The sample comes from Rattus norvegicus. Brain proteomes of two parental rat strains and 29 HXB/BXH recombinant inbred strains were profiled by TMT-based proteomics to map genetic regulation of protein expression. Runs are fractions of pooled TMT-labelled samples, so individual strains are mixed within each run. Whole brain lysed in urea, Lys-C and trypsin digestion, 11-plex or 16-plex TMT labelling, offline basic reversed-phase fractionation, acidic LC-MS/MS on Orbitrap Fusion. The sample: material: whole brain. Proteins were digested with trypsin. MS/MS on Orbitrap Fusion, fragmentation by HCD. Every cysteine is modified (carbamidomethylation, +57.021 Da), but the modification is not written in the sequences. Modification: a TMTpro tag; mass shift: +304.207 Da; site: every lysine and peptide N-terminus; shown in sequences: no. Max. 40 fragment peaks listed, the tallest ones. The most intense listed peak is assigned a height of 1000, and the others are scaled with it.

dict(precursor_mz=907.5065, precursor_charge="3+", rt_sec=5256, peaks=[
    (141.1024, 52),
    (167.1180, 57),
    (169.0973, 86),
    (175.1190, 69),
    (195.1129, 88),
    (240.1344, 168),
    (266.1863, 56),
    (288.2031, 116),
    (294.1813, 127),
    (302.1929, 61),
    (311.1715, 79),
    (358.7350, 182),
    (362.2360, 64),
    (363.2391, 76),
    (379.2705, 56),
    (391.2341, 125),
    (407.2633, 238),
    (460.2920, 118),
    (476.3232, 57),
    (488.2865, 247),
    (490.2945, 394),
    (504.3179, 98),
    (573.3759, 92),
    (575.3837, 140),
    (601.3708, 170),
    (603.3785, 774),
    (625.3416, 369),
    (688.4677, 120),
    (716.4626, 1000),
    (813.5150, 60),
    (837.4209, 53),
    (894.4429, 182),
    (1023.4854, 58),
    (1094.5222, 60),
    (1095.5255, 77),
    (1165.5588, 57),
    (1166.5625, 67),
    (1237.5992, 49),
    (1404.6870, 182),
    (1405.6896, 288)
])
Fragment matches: y1 +R 175.1190, y2 +L 288.2031, y4 +AE 488.2865, y5 +H 625.3416, y7 +PD 837.4209, y8 +G 894.4429, y9 +E 1023.4854, y10 +A 1094.5222, y11 +A 1165.5588, y14 +PAA 1404.6870, b1 +G 362.2360, b2 +Q 490.2945, b3 +L 603.3785, b4 +L 716.4626, b5 +P 813.5150, a3 575.3837, a4 688.4677, PA-CO internal 141.1024, PP-CO internal 167.1180, PA internal 169.0973, PP internal 195.1129, PAA internal 240.1344, PPV internal 294.1813, PAAA internal 311.1715, PPPV internal 391.2341, PPVL internal 407.2633, PPPVL internal 504.3179, PPPPVL internal 601.3708, y10 M+1 1095.5255, y11 M+1 1166.5625, y14 M+1 1405.6896
Top hit: GQLLPPPPVLPAAAAEGPDHAELR - near certain, 99%
Modified residues: only the fixed ones
Formula: C117[13C]7H199N31[15N]2O35
Precursor error: -0.2 ppm
Bond coverage: 15 of 23
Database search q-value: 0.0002